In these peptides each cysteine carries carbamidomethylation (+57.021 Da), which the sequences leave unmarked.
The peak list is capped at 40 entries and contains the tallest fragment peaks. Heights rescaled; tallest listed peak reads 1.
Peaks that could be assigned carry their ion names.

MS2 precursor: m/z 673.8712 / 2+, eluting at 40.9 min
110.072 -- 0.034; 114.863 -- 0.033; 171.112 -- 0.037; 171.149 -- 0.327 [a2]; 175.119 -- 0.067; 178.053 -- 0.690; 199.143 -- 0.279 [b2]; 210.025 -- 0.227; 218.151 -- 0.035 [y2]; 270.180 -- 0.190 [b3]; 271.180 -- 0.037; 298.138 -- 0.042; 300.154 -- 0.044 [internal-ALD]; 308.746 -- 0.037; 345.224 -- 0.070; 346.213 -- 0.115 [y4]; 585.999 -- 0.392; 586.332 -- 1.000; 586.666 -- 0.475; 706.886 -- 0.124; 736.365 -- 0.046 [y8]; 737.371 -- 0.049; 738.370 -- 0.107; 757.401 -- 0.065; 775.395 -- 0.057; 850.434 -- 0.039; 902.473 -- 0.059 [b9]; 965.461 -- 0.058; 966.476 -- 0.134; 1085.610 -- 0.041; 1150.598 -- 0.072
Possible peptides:
1. VVALDLGSM(ox)VAGAK (probable, 90%)
Calculated monoisotopic mass: 1345.7275 Da | Matched intensity: 22% | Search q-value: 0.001 | Protein match: Chaperone protein ClpB (clpB, A0A9R0P8C6) | Protein positions: 238-251 | Organism: Amycolatopsis mediterranei | Observed mass: 1345.728 Da

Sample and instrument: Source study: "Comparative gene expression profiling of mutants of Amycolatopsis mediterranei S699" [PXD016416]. The sample was obtained from Amycolatopsis mediterranei S699. Recorded for this sample: material: cells. Protein digestion was performed with trypsin. The mass spectrometer used for acquisition was Q Exactive.